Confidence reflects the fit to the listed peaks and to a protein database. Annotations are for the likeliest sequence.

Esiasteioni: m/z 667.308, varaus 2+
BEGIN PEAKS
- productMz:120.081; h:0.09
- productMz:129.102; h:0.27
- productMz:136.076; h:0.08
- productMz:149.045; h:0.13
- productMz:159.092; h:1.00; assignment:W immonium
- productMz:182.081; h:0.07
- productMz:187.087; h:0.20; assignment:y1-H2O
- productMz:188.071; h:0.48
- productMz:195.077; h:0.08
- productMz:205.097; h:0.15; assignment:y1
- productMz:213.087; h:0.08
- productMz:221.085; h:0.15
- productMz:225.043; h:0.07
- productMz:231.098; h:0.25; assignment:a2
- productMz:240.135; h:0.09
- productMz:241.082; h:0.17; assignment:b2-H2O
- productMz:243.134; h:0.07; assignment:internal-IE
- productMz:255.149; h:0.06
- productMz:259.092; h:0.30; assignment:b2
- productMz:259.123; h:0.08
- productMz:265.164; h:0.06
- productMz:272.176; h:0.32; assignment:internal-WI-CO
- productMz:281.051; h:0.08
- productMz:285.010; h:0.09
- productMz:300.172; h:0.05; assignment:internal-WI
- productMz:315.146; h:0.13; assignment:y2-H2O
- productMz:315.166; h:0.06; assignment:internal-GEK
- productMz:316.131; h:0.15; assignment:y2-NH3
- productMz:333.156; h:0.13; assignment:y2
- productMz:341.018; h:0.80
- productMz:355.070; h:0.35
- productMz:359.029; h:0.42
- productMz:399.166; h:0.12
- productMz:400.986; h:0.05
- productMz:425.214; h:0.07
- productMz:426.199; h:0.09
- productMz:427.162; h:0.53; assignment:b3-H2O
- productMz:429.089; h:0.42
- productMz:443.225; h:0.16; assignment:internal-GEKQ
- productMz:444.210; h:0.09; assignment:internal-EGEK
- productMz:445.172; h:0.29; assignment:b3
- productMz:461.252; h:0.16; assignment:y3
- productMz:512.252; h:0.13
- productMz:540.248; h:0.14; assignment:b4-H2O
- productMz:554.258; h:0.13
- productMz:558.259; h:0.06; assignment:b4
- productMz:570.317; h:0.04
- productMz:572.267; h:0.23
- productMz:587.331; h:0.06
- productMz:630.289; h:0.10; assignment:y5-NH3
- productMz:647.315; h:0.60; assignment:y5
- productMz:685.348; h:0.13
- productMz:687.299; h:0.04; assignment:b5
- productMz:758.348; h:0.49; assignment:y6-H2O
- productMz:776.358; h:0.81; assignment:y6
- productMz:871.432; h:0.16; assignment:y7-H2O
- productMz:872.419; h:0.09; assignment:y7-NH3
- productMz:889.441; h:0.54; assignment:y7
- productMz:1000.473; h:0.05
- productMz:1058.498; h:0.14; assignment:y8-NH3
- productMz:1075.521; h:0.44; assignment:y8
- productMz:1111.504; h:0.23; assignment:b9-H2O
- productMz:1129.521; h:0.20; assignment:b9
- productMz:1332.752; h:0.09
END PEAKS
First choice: EEWIEGEKQW
Confidence in the match: 99%
Lower-ranked matches: none
PTMs: none
Elemental formula: C61H84N14O20
Bond coverage: 7 of 9
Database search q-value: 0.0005
Protein match: Sodium/nucleoside cotransporter 2 (SLC28A2, O43868)
Precursor neutral mass: 1332.601 Da

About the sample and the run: In terms of species, the sample is from Homo sapiens. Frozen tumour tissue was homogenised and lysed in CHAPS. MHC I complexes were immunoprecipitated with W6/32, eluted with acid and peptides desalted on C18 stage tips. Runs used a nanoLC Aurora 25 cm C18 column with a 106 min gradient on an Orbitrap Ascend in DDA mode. Keep in mind that nobody digested this sample with a protease before measuring it. Run on Orbitrap Ascend.